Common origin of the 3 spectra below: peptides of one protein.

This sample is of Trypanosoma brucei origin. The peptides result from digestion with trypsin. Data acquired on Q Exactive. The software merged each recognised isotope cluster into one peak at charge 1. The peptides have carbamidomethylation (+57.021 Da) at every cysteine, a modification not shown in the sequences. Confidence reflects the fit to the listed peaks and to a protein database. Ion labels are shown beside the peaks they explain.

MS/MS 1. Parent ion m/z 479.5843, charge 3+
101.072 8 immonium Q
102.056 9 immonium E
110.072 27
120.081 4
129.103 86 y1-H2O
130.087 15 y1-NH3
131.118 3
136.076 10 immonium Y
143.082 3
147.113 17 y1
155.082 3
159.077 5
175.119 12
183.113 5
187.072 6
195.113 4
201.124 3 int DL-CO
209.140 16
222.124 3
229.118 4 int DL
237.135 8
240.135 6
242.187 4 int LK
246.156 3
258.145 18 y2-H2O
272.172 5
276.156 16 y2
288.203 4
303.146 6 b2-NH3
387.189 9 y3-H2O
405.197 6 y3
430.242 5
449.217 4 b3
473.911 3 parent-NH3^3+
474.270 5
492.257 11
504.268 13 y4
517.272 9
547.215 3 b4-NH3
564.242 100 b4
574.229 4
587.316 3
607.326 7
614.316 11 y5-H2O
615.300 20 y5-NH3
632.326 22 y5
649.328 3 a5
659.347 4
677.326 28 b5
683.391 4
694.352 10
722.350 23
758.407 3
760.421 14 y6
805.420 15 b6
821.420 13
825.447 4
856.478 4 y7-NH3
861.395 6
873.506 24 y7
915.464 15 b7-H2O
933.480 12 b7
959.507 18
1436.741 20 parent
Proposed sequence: YREDLKQVEEK
Match confidence: near certain, 99%

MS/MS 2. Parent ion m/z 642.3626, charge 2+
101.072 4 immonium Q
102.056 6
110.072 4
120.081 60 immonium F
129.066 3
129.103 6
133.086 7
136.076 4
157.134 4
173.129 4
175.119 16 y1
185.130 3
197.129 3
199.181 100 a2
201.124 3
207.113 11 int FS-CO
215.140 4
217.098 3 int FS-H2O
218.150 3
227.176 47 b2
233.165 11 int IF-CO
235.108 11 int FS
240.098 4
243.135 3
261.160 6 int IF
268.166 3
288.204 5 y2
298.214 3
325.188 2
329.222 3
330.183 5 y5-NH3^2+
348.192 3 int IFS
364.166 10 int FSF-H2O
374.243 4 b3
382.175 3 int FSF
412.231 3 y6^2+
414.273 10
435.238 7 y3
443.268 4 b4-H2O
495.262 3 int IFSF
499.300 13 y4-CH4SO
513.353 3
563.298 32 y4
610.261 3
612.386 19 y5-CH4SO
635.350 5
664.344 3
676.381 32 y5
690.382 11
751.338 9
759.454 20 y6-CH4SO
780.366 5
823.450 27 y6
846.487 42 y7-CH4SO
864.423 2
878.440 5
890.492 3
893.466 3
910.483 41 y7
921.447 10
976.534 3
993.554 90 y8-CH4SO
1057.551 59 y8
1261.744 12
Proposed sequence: LIFSFIQM[+15.9949]IR
Match confidence: near certain, 99%

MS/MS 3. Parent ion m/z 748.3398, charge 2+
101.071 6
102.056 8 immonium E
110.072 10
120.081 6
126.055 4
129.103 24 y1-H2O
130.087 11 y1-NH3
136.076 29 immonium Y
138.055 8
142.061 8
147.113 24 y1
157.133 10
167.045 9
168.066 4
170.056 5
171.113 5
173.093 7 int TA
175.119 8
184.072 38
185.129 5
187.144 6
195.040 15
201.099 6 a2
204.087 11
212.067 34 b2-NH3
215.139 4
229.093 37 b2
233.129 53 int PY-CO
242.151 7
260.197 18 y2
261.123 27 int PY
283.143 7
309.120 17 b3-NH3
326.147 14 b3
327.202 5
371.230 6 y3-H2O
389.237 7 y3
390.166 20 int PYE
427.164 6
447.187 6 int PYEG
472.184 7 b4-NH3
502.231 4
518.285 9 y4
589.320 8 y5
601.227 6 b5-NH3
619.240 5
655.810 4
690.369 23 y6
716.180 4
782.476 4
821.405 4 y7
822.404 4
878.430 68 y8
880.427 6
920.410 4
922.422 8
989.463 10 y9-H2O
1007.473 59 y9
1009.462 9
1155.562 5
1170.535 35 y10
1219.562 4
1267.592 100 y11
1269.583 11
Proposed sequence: NNPYEGMTAEEIK
Match confidence: near certain, 99%

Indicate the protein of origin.
STI1 domain-containing protein (Tb06.4F7.320, Q585Z8).

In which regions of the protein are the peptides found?
LIFSFIQMIR (22-31), NNPYEGMTAEEIK (130-142), YREDLKQVEEK (242-252).

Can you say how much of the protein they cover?
The coverage comes to 34 of 416 residues, or 8%.